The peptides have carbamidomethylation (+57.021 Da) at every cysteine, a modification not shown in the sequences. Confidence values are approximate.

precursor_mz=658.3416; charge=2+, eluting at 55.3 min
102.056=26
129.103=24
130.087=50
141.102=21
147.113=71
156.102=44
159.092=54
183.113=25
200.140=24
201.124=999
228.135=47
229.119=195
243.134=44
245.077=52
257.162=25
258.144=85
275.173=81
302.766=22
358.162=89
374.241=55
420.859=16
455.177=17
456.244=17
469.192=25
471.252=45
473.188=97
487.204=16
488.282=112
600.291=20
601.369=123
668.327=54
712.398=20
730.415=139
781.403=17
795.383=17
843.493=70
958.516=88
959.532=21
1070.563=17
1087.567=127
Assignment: DIEDLELNVQK [0.99]
Formula: C56H94N14O22
Precursor error: +1.5 ppm
Cleavages seen: 9 of 10
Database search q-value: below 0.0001
Neutral mass: 1314.669 Da
Residues whose order the peaks leave open: D1-I2
Peak labels:
102.056=26 = imm(E)
129.103=24 = y1-H2O
130.087=50 = y1-NH3
141.102=21 = ?
147.113=71 = y1
156.102=44 = ?
159.092=54 = ?
183.113=25 = ?
200.140=24 = internal LN-CO
201.124=999 = a2
228.135=47 = internal LN
229.119=195 = b2
243.134=44 = internal IE
245.077=52 = internal ED
257.162=25 = y2-H2O
258.144=85 = y2-NH3
275.173=81 = y2
302.766=22 = ?
358.162=89 = b3
374.241=55 = y3
420.859=16 = ?
455.177=17 = b4-H2O
456.244=17 = internal ELNV
469.192=25 = ?
471.252=45 = y4-NH3
473.188=97 = b4
487.204=16 = internal EDLE
488.282=112 = y4
600.291=20 = ?
601.369=123 = y5
668.327=54 = ?
712.398=20 = y6-H2O
730.415=139 = y6
781.403=17 = ?
795.383=17 = ?
843.493=70 = y7
958.516=88 = y8
959.532=21 = ?
1070.563=17 = ?
1087.567=127 = y9

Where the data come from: The sample comes from Drosophila melanogaster. Sample conditions: material: flight muscle. Proteins were subjected to digestion with trypsin. Mass spectrometer Q Exactive HF, fragmentation HCD.